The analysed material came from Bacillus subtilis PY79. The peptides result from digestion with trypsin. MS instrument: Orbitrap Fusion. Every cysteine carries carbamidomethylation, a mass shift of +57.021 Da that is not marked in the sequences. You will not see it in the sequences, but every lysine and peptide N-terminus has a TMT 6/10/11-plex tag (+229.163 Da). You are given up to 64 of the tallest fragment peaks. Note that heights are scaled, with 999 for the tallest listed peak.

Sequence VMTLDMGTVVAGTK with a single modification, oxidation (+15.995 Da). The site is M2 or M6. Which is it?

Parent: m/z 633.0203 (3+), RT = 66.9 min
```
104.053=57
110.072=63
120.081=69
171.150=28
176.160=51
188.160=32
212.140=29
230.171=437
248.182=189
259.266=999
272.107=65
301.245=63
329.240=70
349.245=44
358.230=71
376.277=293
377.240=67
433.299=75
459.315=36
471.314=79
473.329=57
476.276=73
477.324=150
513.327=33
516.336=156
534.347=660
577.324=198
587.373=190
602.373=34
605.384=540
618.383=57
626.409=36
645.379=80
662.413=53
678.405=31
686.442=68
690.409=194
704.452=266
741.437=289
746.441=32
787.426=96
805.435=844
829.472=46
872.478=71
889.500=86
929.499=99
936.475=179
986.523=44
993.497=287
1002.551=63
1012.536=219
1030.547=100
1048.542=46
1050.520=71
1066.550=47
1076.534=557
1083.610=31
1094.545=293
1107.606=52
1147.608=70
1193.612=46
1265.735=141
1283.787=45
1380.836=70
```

With the modification on M2 there is a fit to b3 at 577.324, b4 at 690.409 and b5 at 805.435; with it on M6 there is not. VM[+15.9949]TLDMGTVVAGTK, modified at M2.

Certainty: 0.99
Assignments:
mz,ion
104.053,Imm-M
230.171,cleaved tag
301.245,a1
329.240,b1
376.277,y1
459.315,y2-H2O
476.276,b2
477.324,y2
513.327,b3-CH4SO
516.336,y3-H2O
534.347,y3
577.324,b3
587.373,y4-H2O
605.384,y4
626.409,b4-CH4SO
662.413,a4
686.442,y5-H2O
690.409,b4
704.452,y5
741.437,b5-CH4SO
787.426,b5-H2O
805.435,b5
872.478,b6-CH4SO
929.499,b7-CH4SO
936.475,b6
993.497,b7
1030.547,b8-CH4SO
1066.550,a8
1076.534,b8-H2O
1094.545,b8
1193.612,b9